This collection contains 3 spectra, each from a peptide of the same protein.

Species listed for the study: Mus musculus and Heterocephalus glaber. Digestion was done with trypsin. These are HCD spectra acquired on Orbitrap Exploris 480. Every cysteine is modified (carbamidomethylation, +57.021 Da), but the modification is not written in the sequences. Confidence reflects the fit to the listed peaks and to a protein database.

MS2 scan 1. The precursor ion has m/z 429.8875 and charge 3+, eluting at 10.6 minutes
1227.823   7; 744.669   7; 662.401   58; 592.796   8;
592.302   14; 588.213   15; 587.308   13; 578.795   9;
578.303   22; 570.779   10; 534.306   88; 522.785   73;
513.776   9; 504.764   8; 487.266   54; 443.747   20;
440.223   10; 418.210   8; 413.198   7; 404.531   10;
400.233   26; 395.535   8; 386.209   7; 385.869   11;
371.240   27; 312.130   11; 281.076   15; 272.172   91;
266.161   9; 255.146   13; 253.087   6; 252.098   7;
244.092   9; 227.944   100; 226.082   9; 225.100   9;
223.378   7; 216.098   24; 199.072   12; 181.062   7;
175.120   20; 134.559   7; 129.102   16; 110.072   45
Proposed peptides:
1. NEASSHKYVPR	99%
Explained peaks:
imm(H)	110.072
y1	175.120
a2	216.098
int SH	225.100
b2-H2O	226.082
b2	244.092
y2-NH3	255.146
int HK	266.161
y2	272.172
int SSH	312.130
y3	371.240
y6++	400.233
int SSHK	440.223
y7++	443.747
y8++	487.266
y9-H2O++	513.776
y9++	522.785
y4	534.306
y10-H2O++	578.303
y10-NH3++	578.795
y10++	587.308
y5	662.401

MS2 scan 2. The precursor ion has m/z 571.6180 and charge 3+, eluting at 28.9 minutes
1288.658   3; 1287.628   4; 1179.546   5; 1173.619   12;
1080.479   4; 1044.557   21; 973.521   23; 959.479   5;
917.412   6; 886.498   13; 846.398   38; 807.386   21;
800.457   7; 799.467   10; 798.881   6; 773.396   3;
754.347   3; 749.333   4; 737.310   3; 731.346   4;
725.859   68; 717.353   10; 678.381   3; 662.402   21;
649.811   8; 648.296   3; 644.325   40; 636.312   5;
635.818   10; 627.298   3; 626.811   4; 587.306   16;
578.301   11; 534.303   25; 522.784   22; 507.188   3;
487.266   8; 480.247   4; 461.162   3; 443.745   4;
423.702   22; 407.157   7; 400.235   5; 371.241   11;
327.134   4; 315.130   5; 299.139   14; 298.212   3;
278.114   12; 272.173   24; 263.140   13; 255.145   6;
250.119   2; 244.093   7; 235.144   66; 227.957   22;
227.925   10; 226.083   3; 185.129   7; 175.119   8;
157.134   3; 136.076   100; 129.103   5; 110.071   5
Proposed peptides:
1. VYYNEASSHKYVPR	99%
Explained peaks:
imm(H)	110.071
imm(Y)	136.076
y1	175.119
int NE-H2O	226.083
a2	235.144
int NE	244.093
int YN-CO	250.119
y2-NH3	255.145
b2	263.140
y2	272.173
int YN	278.114
int YY-CO	299.139
int NEA	315.130
int YY	327.134
y3	371.241
y6++	400.235
int YNE	407.157
y7++	443.745
y8++	487.266
y9++	522.784
y4	534.303
y10-H2O++	578.301
y10++	587.306
y11-NH3++	635.818
y11++	644.325
y5	662.402
y12-NH3++	717.353
y12++	725.859
y13-NH3++	798.881
y6	799.467
y13++	807.386
y7	886.498
y8	973.521
y9	1044.557
y10	1173.619
b10	1179.546
y11	1287.628

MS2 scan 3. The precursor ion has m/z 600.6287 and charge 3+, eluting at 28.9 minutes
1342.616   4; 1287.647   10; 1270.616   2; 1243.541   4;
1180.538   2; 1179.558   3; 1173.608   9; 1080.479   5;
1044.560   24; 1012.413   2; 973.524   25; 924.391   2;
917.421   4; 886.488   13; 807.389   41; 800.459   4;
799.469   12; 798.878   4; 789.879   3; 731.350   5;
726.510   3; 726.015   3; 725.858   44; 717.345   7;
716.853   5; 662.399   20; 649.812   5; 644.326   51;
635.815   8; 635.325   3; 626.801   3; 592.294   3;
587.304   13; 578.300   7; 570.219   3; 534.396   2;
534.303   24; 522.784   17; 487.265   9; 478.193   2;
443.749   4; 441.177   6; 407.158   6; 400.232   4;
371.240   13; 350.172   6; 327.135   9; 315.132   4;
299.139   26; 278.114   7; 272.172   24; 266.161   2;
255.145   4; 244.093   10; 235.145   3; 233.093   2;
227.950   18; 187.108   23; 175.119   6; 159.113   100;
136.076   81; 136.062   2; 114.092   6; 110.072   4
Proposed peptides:
1. SVYYNEASSHKYVPR	99%
Explained peaks:
imm(H)	110.072
imm(Y)	136.076
a2	159.113
y1	175.119
b2	187.108
int NE	244.093
y2-NH3	255.145
int HK	266.161
y2	272.172
int YN	278.114
int YY-CO	299.139
int NEA	315.132
int YY	327.135
b3	350.172
y3	371.240
y6++	400.232
int YNE	407.158
int YYN	441.177
y7++	443.749
int YNEA	478.193
y8++	487.265
y9++	522.784
y4	534.303
int YYNE	570.219
y10-H2O++	578.300
y10++	587.304
y11-H2O++	635.325
y11-NH3++	635.815
y11++	644.326
y5	662.399
y12-H2O++	716.853
y12-NH3++	717.345
y12++	725.858
y13-NH3++	798.878
y13++	807.389
y7	886.488
y8	973.524
y9	1044.560
y10	1173.608
y11-NH3	1270.616
y11	1287.647

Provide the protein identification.
Tubulin beta-3 chain (Tubb3, Q9ERD7, Mus musculus).

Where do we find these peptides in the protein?
SVYYNEASSHKYVPR (48-62), VYYNEASSHKYVPR (49-62), NEASSHKYVPR (52-62).

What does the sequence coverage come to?
They cover 3% of the protein, 15 of its 450 residues.